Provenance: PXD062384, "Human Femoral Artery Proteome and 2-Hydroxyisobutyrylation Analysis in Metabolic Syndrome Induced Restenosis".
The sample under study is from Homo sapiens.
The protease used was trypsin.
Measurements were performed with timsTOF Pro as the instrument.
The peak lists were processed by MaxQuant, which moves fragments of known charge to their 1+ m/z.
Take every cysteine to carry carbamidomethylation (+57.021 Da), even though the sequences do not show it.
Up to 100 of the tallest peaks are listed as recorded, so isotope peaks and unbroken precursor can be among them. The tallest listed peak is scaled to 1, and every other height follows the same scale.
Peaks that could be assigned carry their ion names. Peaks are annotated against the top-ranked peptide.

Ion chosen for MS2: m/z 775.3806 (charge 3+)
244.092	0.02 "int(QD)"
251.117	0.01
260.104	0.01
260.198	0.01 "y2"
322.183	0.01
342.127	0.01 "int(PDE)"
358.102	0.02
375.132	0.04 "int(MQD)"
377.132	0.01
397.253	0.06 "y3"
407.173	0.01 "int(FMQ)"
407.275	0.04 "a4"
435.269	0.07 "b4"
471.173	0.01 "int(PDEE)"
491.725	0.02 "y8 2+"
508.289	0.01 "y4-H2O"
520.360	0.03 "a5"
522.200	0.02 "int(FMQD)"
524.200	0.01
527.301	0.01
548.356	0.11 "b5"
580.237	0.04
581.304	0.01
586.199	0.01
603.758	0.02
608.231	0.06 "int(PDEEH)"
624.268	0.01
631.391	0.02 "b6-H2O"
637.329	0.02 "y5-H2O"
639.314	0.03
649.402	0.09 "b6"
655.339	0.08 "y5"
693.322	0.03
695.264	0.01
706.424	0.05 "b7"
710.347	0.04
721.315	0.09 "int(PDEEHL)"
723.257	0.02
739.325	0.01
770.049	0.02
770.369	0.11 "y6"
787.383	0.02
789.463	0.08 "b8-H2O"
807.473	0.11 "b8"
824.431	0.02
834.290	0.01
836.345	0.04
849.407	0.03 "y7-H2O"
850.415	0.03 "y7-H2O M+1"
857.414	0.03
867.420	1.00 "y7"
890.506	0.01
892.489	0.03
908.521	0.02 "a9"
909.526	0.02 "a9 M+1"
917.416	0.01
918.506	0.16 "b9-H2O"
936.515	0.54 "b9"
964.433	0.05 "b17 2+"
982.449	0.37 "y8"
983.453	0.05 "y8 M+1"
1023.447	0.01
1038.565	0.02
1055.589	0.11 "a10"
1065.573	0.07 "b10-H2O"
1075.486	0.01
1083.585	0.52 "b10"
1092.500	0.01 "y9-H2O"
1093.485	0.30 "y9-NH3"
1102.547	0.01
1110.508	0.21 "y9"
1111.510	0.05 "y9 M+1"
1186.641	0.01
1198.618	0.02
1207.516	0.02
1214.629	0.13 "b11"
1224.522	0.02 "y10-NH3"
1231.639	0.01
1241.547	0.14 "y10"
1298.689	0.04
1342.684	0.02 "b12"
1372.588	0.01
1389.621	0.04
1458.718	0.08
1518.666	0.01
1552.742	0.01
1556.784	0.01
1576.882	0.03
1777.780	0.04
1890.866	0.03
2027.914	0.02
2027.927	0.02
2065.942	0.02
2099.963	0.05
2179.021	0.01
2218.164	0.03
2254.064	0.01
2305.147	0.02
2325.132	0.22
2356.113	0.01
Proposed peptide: ILAHLTGTEFMQDPDEEHLK (very high, 99%)
Calculated monoisotopic mass: 2323.1154 Da
Intensity explained: 79%
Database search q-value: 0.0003
Protein's organism: Homo sapiens
Neutral mass: 2323.120 Da
Order taken from the database: I1-H4, L19-K20